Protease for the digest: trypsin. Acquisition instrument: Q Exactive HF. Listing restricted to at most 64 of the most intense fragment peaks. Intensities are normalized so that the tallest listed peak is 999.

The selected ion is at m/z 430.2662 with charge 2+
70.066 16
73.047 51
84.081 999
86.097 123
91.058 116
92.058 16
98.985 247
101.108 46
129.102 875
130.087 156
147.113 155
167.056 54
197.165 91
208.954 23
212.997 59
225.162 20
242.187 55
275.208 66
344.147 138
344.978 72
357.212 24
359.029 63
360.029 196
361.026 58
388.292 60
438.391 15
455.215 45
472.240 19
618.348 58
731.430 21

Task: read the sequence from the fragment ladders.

Precursor m/z 430.2662 at 2+ works out to 858.518 Da neutral mass.

y series, C-terminal end first, starting from the mass of water plus a proton (19.018):
y1 147.113: +128.095 = K
y2 275.208: +128.095 = K
y3 388.292: +113.084 = L/I
y5 618.348: +230.056 = a gap consistent with D + D
y6 731.430: +113.082 = L/I
Spacing between the final y ion and MH+: 128.10 = K

Beginning at a proton (1.007), read the b ions from the N-terminus:
b2 242.187: +241.180 = a gap that may be K + L/I (this step gives no order)
b3 357.212: +115.025 = D
b4 472.240: +115.028 = D
From the last b ion up to MH+ less water: 369.27 = unidentified residues

The match is the peptide KIDDLKK. Its calculated mass is 858.517 Da. These steps cannot tell L from I.

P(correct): 0.99
Annotated peaks: 84.081 -> imm. K-17, 129.102 -> y1-18, 130.087 -> y1-17, 147.113 -> y1, 344.147 -> internal IDD, 86.097 -> imm. L/I, 275.208 -> y2, 388.292 -> y3, 618.348 -> y5, 242.187 -> b2, 101.108 -> a1, 455.215 -> b4-17, 357.212 -> b3, 731.430 -> y6, 225.162 -> b2-17, 472.240 -> b4